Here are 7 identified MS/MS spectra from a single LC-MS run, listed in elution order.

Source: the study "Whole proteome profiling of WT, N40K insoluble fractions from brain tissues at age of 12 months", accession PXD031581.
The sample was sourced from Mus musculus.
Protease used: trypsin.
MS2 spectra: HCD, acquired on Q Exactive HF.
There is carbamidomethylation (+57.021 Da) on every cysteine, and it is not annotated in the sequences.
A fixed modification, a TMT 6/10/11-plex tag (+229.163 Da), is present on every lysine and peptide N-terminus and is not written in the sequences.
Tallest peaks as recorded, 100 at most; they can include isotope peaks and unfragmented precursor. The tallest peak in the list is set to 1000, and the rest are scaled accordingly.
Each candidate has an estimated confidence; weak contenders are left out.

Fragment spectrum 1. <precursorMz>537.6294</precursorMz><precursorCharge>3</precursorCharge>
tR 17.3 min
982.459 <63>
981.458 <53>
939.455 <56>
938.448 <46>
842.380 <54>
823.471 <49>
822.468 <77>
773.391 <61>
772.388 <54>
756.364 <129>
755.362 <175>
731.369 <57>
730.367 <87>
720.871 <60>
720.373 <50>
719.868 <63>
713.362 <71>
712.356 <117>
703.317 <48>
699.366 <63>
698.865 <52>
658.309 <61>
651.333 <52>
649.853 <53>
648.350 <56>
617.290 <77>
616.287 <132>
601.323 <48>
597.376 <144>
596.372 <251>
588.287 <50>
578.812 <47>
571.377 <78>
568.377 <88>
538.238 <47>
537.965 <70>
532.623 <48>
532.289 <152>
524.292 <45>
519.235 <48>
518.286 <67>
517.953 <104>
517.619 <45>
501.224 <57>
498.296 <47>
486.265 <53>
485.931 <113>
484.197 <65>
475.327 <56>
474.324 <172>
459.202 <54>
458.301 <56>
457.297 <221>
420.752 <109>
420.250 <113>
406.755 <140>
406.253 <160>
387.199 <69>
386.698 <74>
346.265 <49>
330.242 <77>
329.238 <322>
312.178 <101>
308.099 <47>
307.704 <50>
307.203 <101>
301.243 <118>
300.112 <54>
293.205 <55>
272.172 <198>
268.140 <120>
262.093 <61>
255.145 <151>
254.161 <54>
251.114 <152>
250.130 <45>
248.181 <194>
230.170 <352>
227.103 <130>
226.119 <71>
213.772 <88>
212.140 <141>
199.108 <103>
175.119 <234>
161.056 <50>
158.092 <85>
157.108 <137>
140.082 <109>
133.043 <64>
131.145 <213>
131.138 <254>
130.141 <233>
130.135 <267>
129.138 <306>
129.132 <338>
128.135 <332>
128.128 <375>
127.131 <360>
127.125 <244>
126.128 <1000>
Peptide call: VQRPEPSCRPR (confidence 0.99)
Species: Mus musculus; Measured neutral mass: 1609.866 Da
Explained peaks: 175.119 = y1; 272.172 = y2; 772.388 = y6; 386.698 = y6(2+); 329.238 = b1; 457.297 = b2; 307.203 = b3(2+); 420.250 = b5(2+); 157.108 = y1-18; 158.092 = y1-17; 254.161 = y2-18; 255.145 = y2-17; 658.309 = y5-17; 755.362 = y6-17; 981.458 = y8-17; 596.372 = b3-17; 822.468 = b5-17; 301.243 = a1; 501.224 = PSCR internal; 133.043 = immonium C(cam); 230.170 = tag ion; 126.128 = reporter; 127.125 = reporter; 127.131 = reporter; 128.128 = reporter; 128.135 = reporter; 129.132 = reporter; 129.138 = reporter; 130.135 = reporter; 130.141 = reporter; 131.138 = reporter; 131.145 = reporter; 307.704 = b3(2+) isotope; 330.242 = b1 isotope; 387.199 = y6(2+) isotope; 420.752 = b5(2+) isotope; 458.301 = b2 isotope; 597.376 = b3-17 isotope; 756.364 = y6-17 isotope; 823.471 = b5-17 isotope; 982.459 = y8-17 isotope

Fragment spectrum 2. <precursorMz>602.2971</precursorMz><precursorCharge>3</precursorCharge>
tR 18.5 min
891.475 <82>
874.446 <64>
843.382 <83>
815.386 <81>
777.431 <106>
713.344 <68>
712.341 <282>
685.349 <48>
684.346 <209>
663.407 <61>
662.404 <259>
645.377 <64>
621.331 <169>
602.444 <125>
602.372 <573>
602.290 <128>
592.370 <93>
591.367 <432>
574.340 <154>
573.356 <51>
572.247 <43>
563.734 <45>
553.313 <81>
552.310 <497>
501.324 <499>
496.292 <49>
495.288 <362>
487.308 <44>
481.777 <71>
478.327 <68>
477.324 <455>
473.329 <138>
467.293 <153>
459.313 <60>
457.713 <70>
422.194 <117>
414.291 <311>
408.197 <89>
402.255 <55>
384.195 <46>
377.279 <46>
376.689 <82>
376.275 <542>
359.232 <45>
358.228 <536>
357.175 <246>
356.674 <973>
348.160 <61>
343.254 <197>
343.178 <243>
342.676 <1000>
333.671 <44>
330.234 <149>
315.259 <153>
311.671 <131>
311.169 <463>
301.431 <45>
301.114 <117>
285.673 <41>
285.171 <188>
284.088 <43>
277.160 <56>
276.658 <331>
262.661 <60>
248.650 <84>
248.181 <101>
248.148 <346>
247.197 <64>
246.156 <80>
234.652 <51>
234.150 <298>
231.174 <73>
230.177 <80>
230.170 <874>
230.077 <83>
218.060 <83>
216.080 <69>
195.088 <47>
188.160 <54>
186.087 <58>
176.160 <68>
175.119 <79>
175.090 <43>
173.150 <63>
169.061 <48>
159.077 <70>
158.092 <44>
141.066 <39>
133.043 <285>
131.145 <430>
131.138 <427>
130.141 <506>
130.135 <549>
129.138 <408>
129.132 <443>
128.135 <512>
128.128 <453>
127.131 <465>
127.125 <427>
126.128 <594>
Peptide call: QHGCMANDANTK (confidence 0.90)
Species: Mus musculus; Measured neutral mass: 1803.869 Da
Explained peaks: 376.275 = y1; 477.324 = y2; 591.367 = y3; 662.404 = y4; 777.431 = y5; 891.475 = y6; 358.228 = b1; 495.288 = b2; 248.148 = b2(2+); 552.310 = b3; 276.658 = b3(2+); 712.341 = b4; 356.674 = b4(2+); 843.382 = b5; 422.194 = b5(2+); 457.713 = b6(2+); 572.247 = b8(2+); 459.313 = y2-18; 573.356 = y3-18; 574.340 = y3-17; 645.377 = y4-17; 874.446 = y6-17; 348.160 = b4-17(2+); 563.734 = b8-17(2+); 330.234 = a1; 467.293 = a2; 684.346 = a4; 815.386 = a5; 158.092 = AN-28 internal; 186.087 = AN internal; 195.088 = HG internal; 218.060 = GC internal; 230.077 = ND internal; 301.114 = AND internal; 133.043 = immonium C(cam); 230.170 = tag ion; 126.128 = reporter; 127.125 = reporter; 127.131 = reporter; 128.128 = reporter; 128.135 = reporter; 129.132 = reporter; 129.138 = reporter; 130.135 = reporter; 130.141 = reporter; 131.138 = reporter; 131.145 = reporter; 231.174 = tag ion isotope; 248.650 = b2(2+) isotope; 277.160 = b3(2+) isotope; 357.175 = b4(2+) isotope; 359.232 = b1 isotope; 377.279 = y1 isotope; 478.327 = y2 isotope; 496.292 = b2 isotope; 553.313 = b3 isotope; 592.370 = y3 isotope; 663.407 = y4 isotope; 685.349 = a4 isotope; 713.344 = b4 isotope

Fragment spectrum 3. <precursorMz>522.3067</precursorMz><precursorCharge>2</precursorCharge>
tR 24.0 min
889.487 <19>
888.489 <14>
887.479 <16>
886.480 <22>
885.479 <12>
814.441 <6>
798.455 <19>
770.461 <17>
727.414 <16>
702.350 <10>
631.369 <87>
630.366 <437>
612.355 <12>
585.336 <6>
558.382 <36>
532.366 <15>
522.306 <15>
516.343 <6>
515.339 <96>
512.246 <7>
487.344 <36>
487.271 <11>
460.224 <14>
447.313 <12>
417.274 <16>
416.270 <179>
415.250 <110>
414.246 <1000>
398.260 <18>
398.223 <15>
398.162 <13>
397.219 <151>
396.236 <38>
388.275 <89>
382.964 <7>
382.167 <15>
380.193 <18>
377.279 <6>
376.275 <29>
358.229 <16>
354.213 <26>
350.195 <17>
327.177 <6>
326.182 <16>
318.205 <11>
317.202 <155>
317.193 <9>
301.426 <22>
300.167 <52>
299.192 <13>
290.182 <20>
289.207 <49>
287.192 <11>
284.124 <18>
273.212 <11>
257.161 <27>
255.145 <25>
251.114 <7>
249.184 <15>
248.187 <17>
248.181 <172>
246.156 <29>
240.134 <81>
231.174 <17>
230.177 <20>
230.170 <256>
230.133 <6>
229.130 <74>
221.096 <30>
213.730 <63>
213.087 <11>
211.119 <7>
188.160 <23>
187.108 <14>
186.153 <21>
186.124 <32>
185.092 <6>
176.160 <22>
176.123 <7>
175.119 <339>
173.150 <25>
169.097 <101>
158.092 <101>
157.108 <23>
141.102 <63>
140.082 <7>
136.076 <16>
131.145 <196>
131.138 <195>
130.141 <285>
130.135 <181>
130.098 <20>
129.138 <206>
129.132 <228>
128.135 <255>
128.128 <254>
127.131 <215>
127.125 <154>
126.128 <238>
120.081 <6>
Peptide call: SVVDPAAR (confidence 0.99)
Species: Mus musculus; Measured neutral mass: 1042.599 Da
Explained peaks: 175.119 = y1; 246.156 = y2; 317.193 = y3; 414.246 = y4; 317.202 = b1; 416.270 = b2; 515.339 = b3; 630.366 = b4; 727.414 = b5; 798.455 = b6; 157.108 = y1-18; 158.092 = y1-17; 229.130 = y2-17; 300.167 = y3-17; 396.236 = y4-18; 397.219 = y4-17; 512.246 = y5-17; 398.260 = b2-18; 612.355 = b4-18; 289.207 = a1; 388.275 = a2; 487.344 = a3; 770.461 = a6; 522.306 = precursor(2+); 141.102 = PA-28 internal; 169.097 = PA internal; 185.092 = DP-28 internal; 213.087 = DP internal; 240.134 = PAA internal; 284.124 = DPA internal; 230.170 = tag ion; 126.128 = reporter; 127.125 = reporter; 127.131 = reporter; 128.128 = reporter; 128.135 = reporter; 129.132 = reporter; 129.138 = reporter; 130.135 = reporter; 130.141 = reporter; 131.138 = reporter; 131.145 = reporter; 176.123 = y1 isotope; 230.133 = y2-17 isotope; 231.174 = tag ion isotope; 318.205 = b1 isotope; 398.223 = y4-17 isotope; 415.250 = y4 isotope; 417.274 = b2 isotope; 516.343 = b3 isotope; 631.369 = b4 isotope

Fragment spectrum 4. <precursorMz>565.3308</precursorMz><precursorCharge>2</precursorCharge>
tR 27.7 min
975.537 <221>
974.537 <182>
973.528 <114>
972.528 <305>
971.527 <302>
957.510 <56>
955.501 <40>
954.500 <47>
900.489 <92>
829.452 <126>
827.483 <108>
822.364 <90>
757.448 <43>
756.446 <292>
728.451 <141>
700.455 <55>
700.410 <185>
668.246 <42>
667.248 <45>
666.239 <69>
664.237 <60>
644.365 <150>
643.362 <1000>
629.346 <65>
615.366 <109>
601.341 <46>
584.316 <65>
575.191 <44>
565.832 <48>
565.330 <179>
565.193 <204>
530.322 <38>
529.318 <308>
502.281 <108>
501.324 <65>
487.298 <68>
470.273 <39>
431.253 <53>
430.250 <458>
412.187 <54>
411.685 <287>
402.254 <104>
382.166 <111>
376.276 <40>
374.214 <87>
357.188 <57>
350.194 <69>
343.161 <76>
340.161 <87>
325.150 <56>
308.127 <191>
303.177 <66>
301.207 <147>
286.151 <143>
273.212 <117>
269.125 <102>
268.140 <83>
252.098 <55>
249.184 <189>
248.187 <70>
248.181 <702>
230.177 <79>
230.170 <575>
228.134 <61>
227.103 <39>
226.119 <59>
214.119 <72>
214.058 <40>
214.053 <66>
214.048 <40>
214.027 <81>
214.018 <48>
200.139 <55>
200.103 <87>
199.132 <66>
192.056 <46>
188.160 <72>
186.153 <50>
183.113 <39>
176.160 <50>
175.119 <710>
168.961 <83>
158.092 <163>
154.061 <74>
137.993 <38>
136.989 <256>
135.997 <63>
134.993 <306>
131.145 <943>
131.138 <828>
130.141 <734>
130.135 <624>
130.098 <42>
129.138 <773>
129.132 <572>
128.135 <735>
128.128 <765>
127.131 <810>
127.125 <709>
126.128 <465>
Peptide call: AEVNLAQR (confidence 0.99)
Species: Mus musculus; Measured neutral mass: 1128.647 Da
Explained peaks: 175.119 = y1; 303.177 = y2; 374.214 = y3; 487.298 = y4; 601.341 = y5; 700.410 = y6; 829.452 = y7; 301.207 = b1; 430.250 = b2; 529.318 = b3; 643.362 = b4; 756.446 = b5; 827.483 = b6; 158.092 = y1-17; 286.151 = y2-17; 357.188 = y3-17; 470.273 = y4-17; 584.316 = y5-17; 273.212 = a1; 402.254 = a2; 501.324 = a3; 615.366 = a4; 728.451 = a5; 565.330 = precursor(2+); 325.150 = EVN-18 internal; 343.161 = EVN internal; 230.170 = tag ion; 126.128 = reporter; 127.125 = reporter; 127.131 = reporter; 128.128 = reporter; 128.135 = reporter; 129.132 = reporter; 129.138 = reporter; 130.135 = reporter; 130.141 = reporter; 131.138 = reporter; 131.145 = reporter; 431.253 = b2 isotope; 530.322 = b3 isotope; 565.832 = precursor(2+) isotope; 644.365 = b4 isotope; 757.448 = b5 isotope

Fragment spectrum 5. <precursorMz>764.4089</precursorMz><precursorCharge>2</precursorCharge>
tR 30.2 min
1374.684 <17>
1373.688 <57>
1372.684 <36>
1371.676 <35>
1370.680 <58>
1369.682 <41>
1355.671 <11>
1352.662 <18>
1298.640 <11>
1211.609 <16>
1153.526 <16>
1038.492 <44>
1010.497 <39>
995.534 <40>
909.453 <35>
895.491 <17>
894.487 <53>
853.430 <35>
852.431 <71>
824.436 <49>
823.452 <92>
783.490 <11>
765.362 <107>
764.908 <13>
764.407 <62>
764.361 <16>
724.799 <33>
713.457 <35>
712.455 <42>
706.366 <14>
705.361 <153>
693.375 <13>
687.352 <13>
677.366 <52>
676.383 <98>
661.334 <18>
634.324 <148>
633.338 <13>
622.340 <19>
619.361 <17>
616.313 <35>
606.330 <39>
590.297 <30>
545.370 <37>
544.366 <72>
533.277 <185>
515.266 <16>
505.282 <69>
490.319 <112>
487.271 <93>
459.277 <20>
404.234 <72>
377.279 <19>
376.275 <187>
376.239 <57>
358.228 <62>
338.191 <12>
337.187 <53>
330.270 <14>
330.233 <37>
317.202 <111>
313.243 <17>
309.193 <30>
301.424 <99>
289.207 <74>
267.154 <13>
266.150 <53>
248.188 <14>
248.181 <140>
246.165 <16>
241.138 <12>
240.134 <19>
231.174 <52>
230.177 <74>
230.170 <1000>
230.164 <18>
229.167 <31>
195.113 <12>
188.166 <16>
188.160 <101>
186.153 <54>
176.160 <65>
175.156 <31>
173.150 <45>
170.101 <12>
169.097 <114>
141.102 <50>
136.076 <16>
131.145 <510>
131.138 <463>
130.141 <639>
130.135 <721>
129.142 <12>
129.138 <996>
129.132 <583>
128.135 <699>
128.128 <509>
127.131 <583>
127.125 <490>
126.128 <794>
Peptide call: SSETAFGENK (confidence 0.99)
Species: Mus musculus; Measured neutral mass: 1526.803 Da
Explained peaks: 376.275 = y1; 490.319 = y2; 619.361 = y3; 676.383 = y4; 823.452 = y5; 894.487 = y6; 995.534 = y7; 1211.609 = y9; 317.202 = b1; 404.234 = b2; 533.277 = b3; 634.324 = b4; 705.361 = b5; 852.431 = b6; 909.453 = b7; 1038.492 = b8; 515.266 = b3-18; 616.313 = b4-18; 687.352 = b5-18; 289.207 = a1; 376.239 = a2; 505.282 = a3; 606.330 = a4; 677.366 = a5; 824.436 = a6; 1010.497 = a8; 764.407 = precursor(2+); 230.170 = tag ion; 126.128 = reporter; 127.125 = reporter; 127.131 = reporter; 128.128 = reporter; 128.135 = reporter; 129.132 = reporter; 129.138 = reporter; 129.142 = reporter; 130.135 = reporter; 130.141 = reporter; 131.138 = reporter; 131.145 = reporter; 231.174 = tag ion isotope; 377.279 = y1 isotope; 706.366 = b5 isotope; 764.908 = precursor(2+) isotope; 853.430 = b6 isotope; 895.491 = y6 isotope

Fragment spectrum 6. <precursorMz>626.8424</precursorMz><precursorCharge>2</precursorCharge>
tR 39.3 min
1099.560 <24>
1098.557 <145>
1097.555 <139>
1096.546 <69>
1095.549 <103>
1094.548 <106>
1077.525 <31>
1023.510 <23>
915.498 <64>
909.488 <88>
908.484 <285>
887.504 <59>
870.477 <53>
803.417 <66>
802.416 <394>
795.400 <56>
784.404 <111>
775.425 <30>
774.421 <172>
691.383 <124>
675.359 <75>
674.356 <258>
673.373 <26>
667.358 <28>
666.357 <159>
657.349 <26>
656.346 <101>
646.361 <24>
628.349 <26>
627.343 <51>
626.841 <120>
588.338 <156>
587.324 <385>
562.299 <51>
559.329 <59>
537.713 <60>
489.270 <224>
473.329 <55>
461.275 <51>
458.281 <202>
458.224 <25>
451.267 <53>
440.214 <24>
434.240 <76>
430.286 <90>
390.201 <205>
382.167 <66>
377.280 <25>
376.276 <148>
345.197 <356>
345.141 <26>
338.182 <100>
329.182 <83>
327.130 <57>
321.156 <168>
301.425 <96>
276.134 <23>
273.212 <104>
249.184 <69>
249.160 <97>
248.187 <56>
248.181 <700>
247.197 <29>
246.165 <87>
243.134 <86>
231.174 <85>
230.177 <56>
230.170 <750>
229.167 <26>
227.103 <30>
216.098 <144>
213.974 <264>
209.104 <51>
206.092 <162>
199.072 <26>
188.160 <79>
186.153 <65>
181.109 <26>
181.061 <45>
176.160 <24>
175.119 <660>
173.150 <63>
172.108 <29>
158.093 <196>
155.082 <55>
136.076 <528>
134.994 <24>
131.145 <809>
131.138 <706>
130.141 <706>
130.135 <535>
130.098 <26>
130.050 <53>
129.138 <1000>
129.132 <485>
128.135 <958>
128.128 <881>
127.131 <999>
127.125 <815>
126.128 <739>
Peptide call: DLESQLYR (confidence 0.99)
Species: Mus musculus; Measured neutral mass: 1251.670 Da
Explained peaks: 175.119 = y1; 338.182 = y2; 451.267 = y3; 666.357 = y5; 795.400 = y6; 908.484 = y7; 345.197 = b1; 458.281 = b2; 587.324 = b3; 674.356 = b4; 802.416 = b5; 915.498 = b6; 158.093 = y1-17; 321.156 = y2-17; 434.240 = y3-17; 562.299 = y4-17; 656.346 = b4-18; 784.404 = b5-18; 430.286 = a2; 559.329 = a3; 646.361 = a4; 774.421 = a5; 887.504 = a6; 626.841 = precursor(2+); 216.098 = SQ internal; 243.134 = LE internal; 327.130 = ESQ-18 internal; 329.182 = SQL internal; 345.141 = ESQ internal; 458.224 = LESQ internal; 136.076 = immonium Y; 230.170 = tag ion; 126.128 = reporter; 127.125 = reporter; 127.131 = reporter; 128.128 = reporter; 128.135 = reporter; 129.132 = reporter; 129.138 = reporter; 130.135 = reporter; 130.141 = reporter; 131.138 = reporter; 131.145 = reporter; 231.174 = tag ion isotope; 627.343 = precursor(2+) isotope; 657.349 = b4-18 isotope; 667.358 = y5 isotope; 675.359 = b4 isotope; 775.425 = a5 isotope; 803.417 = b5 isotope; 909.488 = y7 isotope

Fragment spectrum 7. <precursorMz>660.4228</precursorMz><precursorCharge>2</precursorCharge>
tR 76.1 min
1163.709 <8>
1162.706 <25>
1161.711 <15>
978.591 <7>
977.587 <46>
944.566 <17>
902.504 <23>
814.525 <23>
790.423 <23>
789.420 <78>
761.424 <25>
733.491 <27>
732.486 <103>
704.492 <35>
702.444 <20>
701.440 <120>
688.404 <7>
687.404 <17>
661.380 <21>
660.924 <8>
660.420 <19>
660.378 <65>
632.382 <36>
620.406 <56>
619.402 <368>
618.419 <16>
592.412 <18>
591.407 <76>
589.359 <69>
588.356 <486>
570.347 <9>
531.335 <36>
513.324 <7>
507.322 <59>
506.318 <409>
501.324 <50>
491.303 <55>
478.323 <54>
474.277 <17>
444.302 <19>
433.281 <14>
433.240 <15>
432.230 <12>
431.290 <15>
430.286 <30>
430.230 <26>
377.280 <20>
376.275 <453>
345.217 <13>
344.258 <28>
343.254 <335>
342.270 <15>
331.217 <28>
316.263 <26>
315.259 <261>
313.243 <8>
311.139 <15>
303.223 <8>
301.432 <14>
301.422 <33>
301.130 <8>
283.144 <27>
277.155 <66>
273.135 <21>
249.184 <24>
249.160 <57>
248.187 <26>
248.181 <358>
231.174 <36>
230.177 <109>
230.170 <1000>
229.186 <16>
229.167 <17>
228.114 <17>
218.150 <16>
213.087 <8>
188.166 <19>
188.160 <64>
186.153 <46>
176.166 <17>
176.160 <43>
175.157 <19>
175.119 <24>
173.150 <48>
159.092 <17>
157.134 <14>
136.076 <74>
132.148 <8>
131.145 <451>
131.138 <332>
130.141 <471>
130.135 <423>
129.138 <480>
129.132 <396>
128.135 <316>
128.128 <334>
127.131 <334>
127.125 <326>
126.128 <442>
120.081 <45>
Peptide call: IYLLPDK (confidence 0.99)
Species: Mus musculus; Measured neutral mass: 1318.831 Da
Explained peaks: 376.275 = y1; 491.303 = y2; 588.356 = y3; 701.440 = y4; 814.525 = y5; 977.587 = y6; 343.254 = b1; 506.318 = b2; 619.402 = b3; 732.486 = b4; 944.566 = b6; 474.277 = y2-17; 570.347 = y3-18; 315.259 = a1; 478.323 = a2; 591.407 = a3; 704.492 = a4; 660.420 = precursor(2+); 213.087 = PD internal; 249.160 = YL-28 internal; 277.155 = YL internal; 136.076 = immonium Y; 230.170 = tag ion; 126.128 = reporter; 127.125 = reporter; 127.131 = reporter; 128.128 = reporter; 128.135 = reporter; 129.132 = reporter; 129.138 = reporter; 130.135 = reporter; 130.141 = reporter; 131.138 = reporter; 131.145 = reporter; 132.148 = reporter isotope; 231.174 = tag ion isotope; 316.263 = a1 isotope; 344.258 = b1 isotope; 377.280 = y1 isotope; 507.322 = b2 isotope; 589.359 = y3 isotope; 592.412 = a3 isotope; 620.406 = b3 isotope; 660.924 = precursor(2+) isotope; 702.444 = y4 isotope; 733.491 = b4 isotope; 978.591 = y6 isotope